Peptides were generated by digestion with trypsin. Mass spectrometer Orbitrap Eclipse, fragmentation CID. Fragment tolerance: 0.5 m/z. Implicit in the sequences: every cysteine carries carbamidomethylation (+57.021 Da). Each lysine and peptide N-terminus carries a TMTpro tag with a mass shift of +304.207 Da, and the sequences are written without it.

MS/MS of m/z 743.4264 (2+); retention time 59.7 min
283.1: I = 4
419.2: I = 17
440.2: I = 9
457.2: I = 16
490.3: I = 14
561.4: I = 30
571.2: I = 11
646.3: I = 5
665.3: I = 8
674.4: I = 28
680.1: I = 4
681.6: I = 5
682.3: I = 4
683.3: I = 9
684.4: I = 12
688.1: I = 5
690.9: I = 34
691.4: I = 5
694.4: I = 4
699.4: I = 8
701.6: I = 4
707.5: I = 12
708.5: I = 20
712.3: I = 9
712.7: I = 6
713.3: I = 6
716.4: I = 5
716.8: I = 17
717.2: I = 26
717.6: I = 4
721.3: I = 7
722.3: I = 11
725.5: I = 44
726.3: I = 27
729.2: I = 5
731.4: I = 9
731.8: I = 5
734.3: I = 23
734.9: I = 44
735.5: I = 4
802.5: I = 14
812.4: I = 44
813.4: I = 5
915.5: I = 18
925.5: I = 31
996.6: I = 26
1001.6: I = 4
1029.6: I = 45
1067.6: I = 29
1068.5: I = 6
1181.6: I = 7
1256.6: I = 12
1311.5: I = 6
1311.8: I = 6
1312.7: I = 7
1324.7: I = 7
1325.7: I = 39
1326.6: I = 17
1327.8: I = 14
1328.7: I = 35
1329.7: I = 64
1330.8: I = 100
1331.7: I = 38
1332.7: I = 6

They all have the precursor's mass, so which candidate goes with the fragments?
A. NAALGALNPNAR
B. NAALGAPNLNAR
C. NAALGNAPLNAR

Answer: A
Matched b and y ions: 16 for A, 12 for B and 10 for C.

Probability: 0.99
Ions assigned: 419.2 is b1, 440.2 is y4-NH3, 457.2 is y4, 490.3 is b2, 561.4 is b3, 571.2 is y5, 646.3 is a4, 674.4 is b4, 684.4 is y6, 731.4 is b5, 734.9 is prec-H2O²⁺, 802.5 is b6, 812.4 is y8, 813.4 is y8 M+1, 915.5 is b7, 925.5 is y9, 996.6 is y10, 1001.6 is a8, 1029.6 is b8, 1067.6 is y11, 1068.5 is y11 M+1, 1311.8 is b11